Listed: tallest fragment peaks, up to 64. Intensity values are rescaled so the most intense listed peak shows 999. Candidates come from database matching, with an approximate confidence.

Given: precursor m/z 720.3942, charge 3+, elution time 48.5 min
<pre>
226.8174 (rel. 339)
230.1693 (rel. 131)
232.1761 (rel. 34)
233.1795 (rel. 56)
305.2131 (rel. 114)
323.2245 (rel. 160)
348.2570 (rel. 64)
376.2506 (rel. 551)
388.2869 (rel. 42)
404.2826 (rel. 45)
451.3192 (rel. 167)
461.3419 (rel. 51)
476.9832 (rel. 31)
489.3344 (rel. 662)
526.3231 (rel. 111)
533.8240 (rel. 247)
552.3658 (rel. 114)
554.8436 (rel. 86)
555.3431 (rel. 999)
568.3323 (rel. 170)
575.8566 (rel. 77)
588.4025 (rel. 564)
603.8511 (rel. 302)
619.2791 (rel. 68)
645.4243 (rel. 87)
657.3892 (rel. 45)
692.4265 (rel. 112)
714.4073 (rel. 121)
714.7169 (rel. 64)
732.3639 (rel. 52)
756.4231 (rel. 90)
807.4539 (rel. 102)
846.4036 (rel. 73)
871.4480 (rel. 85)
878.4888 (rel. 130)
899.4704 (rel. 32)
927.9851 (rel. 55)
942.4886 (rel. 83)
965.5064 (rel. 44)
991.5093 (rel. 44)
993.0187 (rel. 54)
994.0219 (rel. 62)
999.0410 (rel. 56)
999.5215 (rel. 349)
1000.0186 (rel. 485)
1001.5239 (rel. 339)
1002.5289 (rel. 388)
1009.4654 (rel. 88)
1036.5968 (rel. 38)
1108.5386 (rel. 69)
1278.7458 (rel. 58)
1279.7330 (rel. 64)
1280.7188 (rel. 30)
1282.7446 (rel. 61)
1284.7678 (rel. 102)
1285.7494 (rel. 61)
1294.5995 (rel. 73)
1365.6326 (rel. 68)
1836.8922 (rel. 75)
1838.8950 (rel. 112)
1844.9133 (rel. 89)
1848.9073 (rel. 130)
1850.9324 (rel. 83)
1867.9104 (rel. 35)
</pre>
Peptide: (tmtpro)-GK(tmtpro)AGEVYNLGGNSER (90%)
PTMs: a TMTpro tag on the N-terminus and a TMTpro tag on K2; Molecular formula: C80[13C]14H153N23[15N]4O30; Share of listed intensity explained: 12%; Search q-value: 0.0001; Taxon: Bdellovibrio bacteriovorus; Measured neutral mass: 2158.161 Da; Order not fixed by the main ion series: G4-E5, G10-E14
Ion assignments: y6 at 619.28, y7 at 732.36, y8 at 846.40, y9 at 1009.47, y10 at 1108.54, y12 at 1294.60, y13 at 1365.63, y14^2 at 899.47, b5^2 at 526.32, b6^2 at 575.86, b7^2 at 657.39, b8^2 at 714.41, b14^2 at 993.02, p-17^3 at 714.72, cleaved tag at 305.21

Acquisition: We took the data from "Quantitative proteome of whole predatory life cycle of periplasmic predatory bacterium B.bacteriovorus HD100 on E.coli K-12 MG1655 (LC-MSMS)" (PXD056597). Sample species: Bdellovibrio bacteriovorus HD100. The digesting enzyme was trypsin. Acquisition instrument: Orbitrap Fusion Lumos.